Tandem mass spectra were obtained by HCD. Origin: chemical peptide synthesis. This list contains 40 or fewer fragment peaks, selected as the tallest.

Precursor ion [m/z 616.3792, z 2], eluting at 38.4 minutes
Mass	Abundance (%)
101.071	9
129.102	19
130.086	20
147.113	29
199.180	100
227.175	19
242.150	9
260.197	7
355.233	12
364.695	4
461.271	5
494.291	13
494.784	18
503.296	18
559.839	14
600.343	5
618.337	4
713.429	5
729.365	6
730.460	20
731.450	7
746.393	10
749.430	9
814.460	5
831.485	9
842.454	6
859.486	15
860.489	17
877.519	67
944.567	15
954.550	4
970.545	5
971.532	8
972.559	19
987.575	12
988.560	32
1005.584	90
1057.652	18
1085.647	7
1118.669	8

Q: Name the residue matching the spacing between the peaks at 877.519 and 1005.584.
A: The step is 128.065; glutamine (Q) has residue mass 128.059 and matches it.

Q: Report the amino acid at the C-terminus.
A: Lysine, K.

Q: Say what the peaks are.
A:
y1 147.113
y2 260.197
y4 461.271
y6 730.460
y7 877.519
y8 1005.584
y8 2+ 503.296
y9 1118.669
y9 2+ 559.839
b2 227.175
b3 355.233
b8 972.559
b9 1085.647
y1-H2O 129.102
y1-NH3 130.086
y5-NH3 600.343
y6-NH3 713.429
y8-H2O 987.575
y8-NH3 988.560
y8-H2O 2+ 494.291
y8-NH3 2+ 494.784
b8-H2O 954.550
a2 199.180
a8 944.567
a9 1057.652
internal IQ 242.150
Q immonium 101.071

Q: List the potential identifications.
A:
- LIQFLRNSLK: confident

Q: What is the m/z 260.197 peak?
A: Identity of m/z 260.197: y2 - the last 2 residues (LK), charge 1+.

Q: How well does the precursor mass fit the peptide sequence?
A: A theoretical m/z of 616.3797 puts the error at -0.8 ppm.